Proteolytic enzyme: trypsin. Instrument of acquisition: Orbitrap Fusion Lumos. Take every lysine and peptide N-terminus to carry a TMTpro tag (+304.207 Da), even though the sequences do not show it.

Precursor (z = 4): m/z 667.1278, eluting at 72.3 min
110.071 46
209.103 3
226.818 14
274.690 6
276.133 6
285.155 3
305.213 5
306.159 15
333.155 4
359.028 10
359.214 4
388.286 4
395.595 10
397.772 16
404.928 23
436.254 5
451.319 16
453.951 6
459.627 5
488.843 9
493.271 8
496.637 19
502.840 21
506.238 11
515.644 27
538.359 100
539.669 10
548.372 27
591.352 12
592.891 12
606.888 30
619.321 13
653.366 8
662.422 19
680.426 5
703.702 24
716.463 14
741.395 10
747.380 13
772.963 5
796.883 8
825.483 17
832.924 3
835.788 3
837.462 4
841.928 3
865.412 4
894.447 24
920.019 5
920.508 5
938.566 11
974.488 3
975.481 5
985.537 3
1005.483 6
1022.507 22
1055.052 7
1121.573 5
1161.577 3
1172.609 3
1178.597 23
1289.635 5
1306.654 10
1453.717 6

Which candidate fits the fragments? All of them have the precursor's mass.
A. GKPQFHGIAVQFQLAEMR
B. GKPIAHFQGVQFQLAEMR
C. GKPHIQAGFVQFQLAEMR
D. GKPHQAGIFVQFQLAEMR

Answer: B
b and y ions that find a matching peak: 11 for A, 21 for B, 11 for C and 11 for D.

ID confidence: high, 99%
Fragment annotation: 110.071 (immonium H) | 209.103 (internal AH) | 276.133 (internal FQ) | 285.155 (internal QGV) | 305.213 (cleaved tag) | 306.159 (y2) | 333.155 (internal FQG) | 397.772 (b2(2+)) | 404.928 (b6(3+)) | 453.951 (b7(3+)) | 496.637 (b8(3+)) | 502.840 (b4(2+)) | 506.238 (y4) | 515.644 (b9(3+)) | 538.359 (b5(2+)) | 591.352 (b11(3+)) | 606.888 (b6(2+)) | 619.321 (y5) | 680.426 (b7(2+)) | 747.380 (y6) | 772.963 (b9(2+)) | 894.447 (y7) | 1005.483 (y8-NH3) | 1022.507 (y8) | 1121.573 (y9) | 1161.577 (y10-NH3) | 1178.597 (y10) | 1289.635 (y11-NH3) | 1306.654 (y11) | 1453.717 (y12)